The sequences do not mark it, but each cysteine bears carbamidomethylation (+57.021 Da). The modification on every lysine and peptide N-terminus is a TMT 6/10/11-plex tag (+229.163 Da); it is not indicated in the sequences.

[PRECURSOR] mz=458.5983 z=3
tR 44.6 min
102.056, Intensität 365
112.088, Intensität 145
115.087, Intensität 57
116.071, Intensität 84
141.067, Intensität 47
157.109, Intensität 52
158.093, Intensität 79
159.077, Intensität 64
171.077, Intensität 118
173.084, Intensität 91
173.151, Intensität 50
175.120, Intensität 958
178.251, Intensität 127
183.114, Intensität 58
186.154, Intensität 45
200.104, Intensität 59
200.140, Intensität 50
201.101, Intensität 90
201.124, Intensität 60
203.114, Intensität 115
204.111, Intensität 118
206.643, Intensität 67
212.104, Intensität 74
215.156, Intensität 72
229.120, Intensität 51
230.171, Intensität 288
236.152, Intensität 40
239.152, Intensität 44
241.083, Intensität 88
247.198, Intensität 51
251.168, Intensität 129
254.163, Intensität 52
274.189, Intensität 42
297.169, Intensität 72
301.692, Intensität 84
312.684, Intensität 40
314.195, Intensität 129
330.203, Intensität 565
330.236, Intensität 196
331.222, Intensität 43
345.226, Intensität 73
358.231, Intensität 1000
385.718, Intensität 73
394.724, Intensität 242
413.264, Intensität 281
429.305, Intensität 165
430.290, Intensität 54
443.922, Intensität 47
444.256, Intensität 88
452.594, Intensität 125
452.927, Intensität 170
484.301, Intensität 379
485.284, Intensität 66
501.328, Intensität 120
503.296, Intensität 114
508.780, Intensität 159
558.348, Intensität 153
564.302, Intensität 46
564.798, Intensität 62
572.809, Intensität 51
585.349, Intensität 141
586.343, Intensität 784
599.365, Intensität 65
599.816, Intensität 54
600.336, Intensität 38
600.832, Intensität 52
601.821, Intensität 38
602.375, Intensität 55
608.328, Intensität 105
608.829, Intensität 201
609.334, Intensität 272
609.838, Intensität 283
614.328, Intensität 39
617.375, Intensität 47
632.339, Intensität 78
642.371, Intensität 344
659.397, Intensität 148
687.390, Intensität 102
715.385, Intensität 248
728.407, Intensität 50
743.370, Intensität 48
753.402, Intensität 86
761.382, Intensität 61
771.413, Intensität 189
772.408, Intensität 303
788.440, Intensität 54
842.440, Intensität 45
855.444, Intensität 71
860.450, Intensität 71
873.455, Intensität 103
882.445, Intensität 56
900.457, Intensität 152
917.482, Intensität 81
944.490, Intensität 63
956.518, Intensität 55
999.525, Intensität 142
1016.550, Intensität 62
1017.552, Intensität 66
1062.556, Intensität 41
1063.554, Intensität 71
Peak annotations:
* 175.120 = y1
* 331.222 = y2
* 430.290 = y3
* 501.328 = y4
* 251.168 = y4 2+
* 602.375 = y5
* 301.692 = y5 2+
* 659.397 = y6
* 330.203 = y6 2+
* 788.440 = y7
* 394.724 = y7 2+
* 917.482 = y8
* 1016.550 = y9
* 508.780 = y9 2+
* 358.231 = b1
* 586.343 = b3
* 715.385 = b4
* 772.408 = b5
* 873.455 = b6
* 944.490 = b7
* 600.336 = b9 2+
* 157.109 = y1-H2O
* 158.093 = y1-NH3
* 314.195 = y2-NH3
* 413.264 = y3-NH3
* 484.301 = y4-NH3
* 585.349 = y5-NH3
* 642.371 = y6-NH3
* 771.413 = y7-NH3
* 385.718 = y7-H2O 2+
* 900.457 = y8-NH3
* 999.525 = y9-NH3
* 855.444 = b6-H2O
* 330.236 = a1
* 429.305 = a2
* 558.348 = a3
* 452.594 = precursor-H2O 3+
* 687.390 = precursor 2+
* 141.067 = internal GT-H2O
* 159.077 = internal GT
* 201.124 = internal VE-CO
* 229.120 = internal VE
* 102.056 = imm. E
* 112.088 = imm. R-NH3
* 230.171 = whole tag
* 452.927 = precursor-H2O 3+ 13C
* 600.832 = b9 2+ 13C
* 1017.552 = y9 13C
Sequences that fit:
* QVEEGTAVRR - 0.99
Monoisotopic mass: 1372.7626 Da
Precursor mass error: +7.6 ppm
Backbone bonds with an ion: 9 of 9
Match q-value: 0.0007
Source protein: Transcriptional repressor NrdR (nrdR, B8G0R5)
Location: 18-27
Precursor neutral mass: 1372.773 Da

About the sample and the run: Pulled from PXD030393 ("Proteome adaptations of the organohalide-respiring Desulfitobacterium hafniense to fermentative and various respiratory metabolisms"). Source organism: Desulfitobacterium hafniense DCB-2. Digestion was done with trypsin. Spectra were acquired by HCD fragmentation; the instrument was Orbitrap Fusion Lumos.